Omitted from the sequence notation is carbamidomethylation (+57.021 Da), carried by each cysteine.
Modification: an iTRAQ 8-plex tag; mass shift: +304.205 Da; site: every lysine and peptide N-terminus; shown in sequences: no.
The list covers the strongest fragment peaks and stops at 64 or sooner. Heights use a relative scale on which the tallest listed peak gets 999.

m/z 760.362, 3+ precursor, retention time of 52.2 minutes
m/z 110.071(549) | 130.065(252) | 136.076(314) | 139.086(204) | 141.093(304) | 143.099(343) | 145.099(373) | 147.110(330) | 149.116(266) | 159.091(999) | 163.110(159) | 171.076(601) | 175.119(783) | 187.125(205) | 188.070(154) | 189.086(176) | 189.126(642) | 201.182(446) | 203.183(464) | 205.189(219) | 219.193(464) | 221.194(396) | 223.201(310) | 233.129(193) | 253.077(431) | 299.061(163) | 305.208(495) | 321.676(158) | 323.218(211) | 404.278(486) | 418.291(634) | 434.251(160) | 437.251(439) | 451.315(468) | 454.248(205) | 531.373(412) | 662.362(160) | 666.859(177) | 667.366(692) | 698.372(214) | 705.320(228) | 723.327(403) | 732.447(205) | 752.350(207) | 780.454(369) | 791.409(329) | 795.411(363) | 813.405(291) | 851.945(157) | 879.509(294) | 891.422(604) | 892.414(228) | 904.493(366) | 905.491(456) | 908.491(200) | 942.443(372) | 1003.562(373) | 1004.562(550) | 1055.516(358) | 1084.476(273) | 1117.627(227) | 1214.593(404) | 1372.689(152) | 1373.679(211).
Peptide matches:
  NCGSPAWM[Oxidation]LEDMLAHAR (confidence 0.99)
Formula: C89[13C]7H151N28[15N]O29S3
Monoisotopic mass: 2278.0600 Da
Share of listed intensity explained: 25%
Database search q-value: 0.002
Protein match: Sphingomyelin phosphodiesterase (C7M84_010763, A0A423T323)
Species: Penaeus vannamei
Measured neutral mass: 2278.064 Da
Marked peaks:
m/z 110.071(549) "immonium H" | 130.065(252) "n/a" | 136.076(314) "n/a" | 139.086(204) "n/a" | 141.093(304) "n/a" | 143.099(343) "n/a" | 145.099(373) "n/a" | 147.110(330) "n/a" | 149.116(266) "n/a" | 159.091(999) "immonium W" | 163.110(159) "n/a" | 171.076(601) "n/a" | 175.119(783) "y1" | 187.125(205) "n/a" | 188.070(154) "n/a" | 189.086(176) "n/a" | 189.126(642) "n/a" | 201.182(446) "n/a" | 203.183(464) "n/a" | 205.189(219) "n/a" | 219.193(464) "n/a" | 221.194(396) "n/a" | 223.201(310) "n/a" | 233.129(193) "n/a" | 253.077(431) "n/a" | 299.061(163) "n/a" | 305.208(495) "whole tag" | 321.676(158) "n/a" | 323.218(211) "n/a" | 404.278(486) "n/a" | 418.291(634) "n/a" | 434.251(160) "n/a" | 437.251(439) "n/a" | 451.315(468) "n/a" | 454.248(205) "y4" | 531.373(412) "n/a" | 662.362(160) "n/a" | 666.859(177) "n/a" | 667.366(692) "n/a" | 698.372(214) "y6" | 705.320(228) "b4-H2O" | 723.327(403) "b4" | 732.447(205) "n/a" | 752.350(207) "n/a" | 780.454(369) "n/a" | 791.409(329) "n/a" | 795.411(363) "n/a" | 813.405(291) "y7" | 851.945(157) "n/a" | 879.509(294) "n/a" | 891.422(604) "b6" | 892.414(228) "n/a" | 904.493(366) "n/a" | 905.491(456) "n/a" | 908.491(200) "n/a" | 942.443(372) "y8" | 1003.562(373) "n/a" | 1004.562(550) "n/a" | 1055.516(358) "y9" | 1084.476(273) "n/a" | 1117.627(227) "n/a" | 1214.593(404) "n/a" | 1372.689(152) "n/a" | 1373.679(211) "n/a".

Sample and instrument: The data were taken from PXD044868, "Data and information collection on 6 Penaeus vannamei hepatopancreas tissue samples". organism=Penaeus vannamei. Sample conditions: material: hepatopancreas; treatment: white spot syndrome virus infection; time: 12 h post infection. enzyme=trypsin. The mass spectrometer used for acquisition was Q Exactive HF.